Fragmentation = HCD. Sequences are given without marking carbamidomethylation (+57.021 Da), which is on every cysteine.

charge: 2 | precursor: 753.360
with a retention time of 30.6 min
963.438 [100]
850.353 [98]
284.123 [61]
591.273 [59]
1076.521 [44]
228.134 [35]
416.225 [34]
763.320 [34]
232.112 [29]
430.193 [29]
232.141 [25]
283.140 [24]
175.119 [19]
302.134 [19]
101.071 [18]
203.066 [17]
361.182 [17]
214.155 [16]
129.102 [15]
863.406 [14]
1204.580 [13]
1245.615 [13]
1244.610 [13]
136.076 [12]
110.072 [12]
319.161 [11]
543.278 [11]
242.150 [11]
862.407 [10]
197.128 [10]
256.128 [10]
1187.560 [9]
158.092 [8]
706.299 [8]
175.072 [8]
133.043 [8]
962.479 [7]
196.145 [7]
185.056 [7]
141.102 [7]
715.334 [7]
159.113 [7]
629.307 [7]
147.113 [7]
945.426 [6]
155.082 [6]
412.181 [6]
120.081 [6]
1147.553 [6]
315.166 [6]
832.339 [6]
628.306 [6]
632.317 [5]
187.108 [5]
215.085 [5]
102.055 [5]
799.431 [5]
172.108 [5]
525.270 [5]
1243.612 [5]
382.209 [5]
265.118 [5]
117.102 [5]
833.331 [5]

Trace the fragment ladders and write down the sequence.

The neutral mass of the precursor (m/z 753.360, 2+) is 1504.705 Da.

For the y series, read from the C-terminus and start from water plus a proton (19.018):
y1 175.119: +156.101 = R
y2 232.141: +57.022 = G
y3 361.182: +129.041 = E
y5 591.273: +230.091 = possibly E + T, or M + V (order not shown)
y6 706.299: +115.026 = D
y7 763.320: +57.021 = G
y8 850.353: +87.033 = S
y9 963.438: +113.085 = L/I
y10 1076.521: +113.083 = L/I
y11 1204.580: +128.059 = Q
Last y ion to MH+: 301.13 = a gap that this step does not resolve

b series | from N-terminus | start H+ (1.007):
b2 203.066: +202.059 = possibly A + M, or D + S (order not shown)
b3 302.134: +99.068 = V
b4 430.193: +128.059 = Q
b5 543.278: +113.085 = L/I

Result: (202.059 Da)VQLLSGD(230.091 Da)EGR, incomplete where a mass is shown. L stands for leucine or isoleucine, which have the same mass.

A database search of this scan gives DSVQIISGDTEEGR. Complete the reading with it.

202.059 = DS (calculated 202.059)
230.091 = TE (calculated 230.090)
Total: 1504.701 Da calculated, 1504.705 Da from the precursor.

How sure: 99%
Assignments: 101.071 imm(Q) | 102.055 imm(E) | 158.092 y1-NH3 | 159.113 int SV-CO | 175.072 a2 | 175.119 y1 | 185.056 b2-H2O | 187.108 int SV | 203.066 b2 | 214.155 int QI-CO | 228.134 int VQ | 232.141 y2 | 242.150 int QI | 284.123 b3-H2O | 302.134 b3 | 315.166 int SVQ | 361.182 y3 | 412.181 b4-H2O | 430.193 b4 | 525.270 b5-H2O | 543.278 b5 | 591.273 y5 | 706.299 y6 | 763.320 y7 | 832.339 y8-H2O | 833.331 y8-NH3 | 850.353 y8 | 945.426 y9-H2O | 963.438 y9 | 1076.521 y10 | 1187.560 y11-NH3 | 1204.580 y11